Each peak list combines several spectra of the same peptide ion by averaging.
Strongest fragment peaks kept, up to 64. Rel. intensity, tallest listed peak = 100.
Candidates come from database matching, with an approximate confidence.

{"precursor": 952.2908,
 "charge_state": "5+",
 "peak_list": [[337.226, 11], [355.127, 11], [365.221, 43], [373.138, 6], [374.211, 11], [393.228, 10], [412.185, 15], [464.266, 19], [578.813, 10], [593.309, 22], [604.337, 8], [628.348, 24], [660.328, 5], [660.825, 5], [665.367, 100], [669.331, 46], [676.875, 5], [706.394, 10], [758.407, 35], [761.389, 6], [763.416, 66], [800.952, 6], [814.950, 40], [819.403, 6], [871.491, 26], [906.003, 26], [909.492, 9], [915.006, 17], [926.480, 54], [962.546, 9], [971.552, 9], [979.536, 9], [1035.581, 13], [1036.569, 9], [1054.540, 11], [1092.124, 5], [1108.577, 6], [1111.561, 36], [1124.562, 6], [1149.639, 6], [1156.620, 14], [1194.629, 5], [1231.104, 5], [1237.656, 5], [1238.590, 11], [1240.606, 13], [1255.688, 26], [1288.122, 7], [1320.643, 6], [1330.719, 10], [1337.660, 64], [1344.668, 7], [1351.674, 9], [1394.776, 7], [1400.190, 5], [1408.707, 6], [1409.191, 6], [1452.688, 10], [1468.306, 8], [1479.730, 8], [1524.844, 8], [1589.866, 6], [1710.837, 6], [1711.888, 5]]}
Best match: DFGKRPQVLDVPYLLSIQLDSFQKFIEQDPEGQYGLEAAFR
Confidence in the match: near certain, 99%
Modified residues: none
Calculated mass: 4756.4177 Da
Matched intensity: 72%
From protein: DNA-directed RNA polymerase subunit beta (rpoB, P0A8V2)
Position in protein: 14-54
Stretches of unproven order: D1-D10, S21-Q23, E27-Q28, A39-R41
What each peak is: 355.127: internal EQD-H2O, 373.138: internal EQD, 374.211: internal PYL, 393.228: y3, 412.185: internal PEGQ, 464.266: y4, 578.813: b10++, 593.309: y5, 628.348: b11++, 660.328: y12-H2O++, 660.825: y12-NH3++, 669.331: y12++, 676.875: b12++, 706.394: y6, 758.407: b13++, 763.416: y7, 814.950: b14++, 871.491: b15++, 906.003: b16-H2O++, 915.006: b16++, 926.480: y8, 962.546: b17-H2O++, 971.552: b17++, 1035.581: b18++, 1054.540: y9, 1092.124: b19++, 1111.561: y10, 1149.639: b20++, 1156.620: b10, 1240.606: y11, 1255.688: b11, 1288.122: y22++, 1320.643: y12-NH3, 1330.719: b23++, 1337.660: y12, 1344.668: y23++, 1394.776: b24++, 1400.190: y24-NH3++, 1452.688: y13, 1468.306: b25++, 1524.844: b26++

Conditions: organism=Escherichia coli. Fragmented using HCD.